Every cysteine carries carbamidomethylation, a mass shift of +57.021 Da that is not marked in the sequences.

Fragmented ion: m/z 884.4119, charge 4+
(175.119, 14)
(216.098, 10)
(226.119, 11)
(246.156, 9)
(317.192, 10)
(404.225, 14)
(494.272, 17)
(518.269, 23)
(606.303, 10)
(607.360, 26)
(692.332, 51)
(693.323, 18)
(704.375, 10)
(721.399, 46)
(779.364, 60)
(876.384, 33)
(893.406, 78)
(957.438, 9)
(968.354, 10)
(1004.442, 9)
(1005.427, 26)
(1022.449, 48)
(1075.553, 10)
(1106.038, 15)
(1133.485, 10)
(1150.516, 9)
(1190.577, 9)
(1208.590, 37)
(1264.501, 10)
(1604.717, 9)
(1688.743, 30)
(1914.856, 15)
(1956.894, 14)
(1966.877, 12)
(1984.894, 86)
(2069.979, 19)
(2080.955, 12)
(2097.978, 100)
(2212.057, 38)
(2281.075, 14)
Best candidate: GVSIHLNPQEDSCNHPQALLSSQENSSSNSAAR
Posterior probability: 99%
Other contenders: none found
Mass error: -0.1 ppm; Explained intensity: 85%; Bond coverage: 20 of 32; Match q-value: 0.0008; Taxon: Cricetulus griseus; Order not shown by the fragments: G1-H5, P8-E10, S12-H15, P16-Q17
What each peak is:
y1	175.119
internal SQ	216.098
b3-18	226.119
y2	246.156
y3	317.192
y4	404.225
b5	494.272
y5	518.269
b6	607.360
y7	692.332
b7-17	704.375
b7	721.399
y8	779.364
y9-17	876.384
y9	893.406
b17^2+	957.438
y10-18	1004.442
y10-17	1005.427
y10	1022.449
b10	1075.553
b20^2+	1106.038
y11-17	1133.485
y11	1150.516
b11	1190.577
b15	1688.743
a18	1956.894
b18-18	1966.877
b18	1984.894
a19	2069.979
b19-17	2080.955
b19	2097.978
b21-17	2281.075

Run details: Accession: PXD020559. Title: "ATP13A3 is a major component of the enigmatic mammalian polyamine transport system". organism=Cricetulus griseus. Sample conditions: strain: CHO cells; material: cells; extract: membrane fraction. The peptides result from digestion with trypsin. MS instrument: Q Exactive HF. Multiply charged fragments may be listed at their singly charged m/z, since the data were charge-deconvoluted.